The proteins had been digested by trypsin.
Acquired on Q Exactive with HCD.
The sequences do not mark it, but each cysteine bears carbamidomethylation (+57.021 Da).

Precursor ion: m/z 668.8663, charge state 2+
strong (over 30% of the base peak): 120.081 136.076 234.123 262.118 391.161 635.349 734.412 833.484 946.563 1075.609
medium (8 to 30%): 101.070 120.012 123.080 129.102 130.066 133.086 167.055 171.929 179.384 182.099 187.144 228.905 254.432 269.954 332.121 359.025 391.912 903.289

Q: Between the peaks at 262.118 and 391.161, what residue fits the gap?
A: The residue mass of glutamate (E) is 129.043, which matches the gap of 129.043.

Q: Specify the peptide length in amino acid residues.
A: 11 residues in total.

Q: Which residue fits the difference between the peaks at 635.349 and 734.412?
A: Here the gap is 99.063, a match for valine (V) with its residue mass of 99.068.

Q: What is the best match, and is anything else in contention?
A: NFEIVVPLYSR
Est. probability: 99%

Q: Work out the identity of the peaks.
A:
120.081  imm. F
136.076  imm. Y
234.123  a2
262.118  b2
391.161  b3
635.349  y5
734.412  y6
833.484  y7
946.563  y8
1075.609  y9

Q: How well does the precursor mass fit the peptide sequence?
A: With a calculated m/z of 668.8666, the error comes to -0.5 ppm.

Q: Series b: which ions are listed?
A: b2 and b3.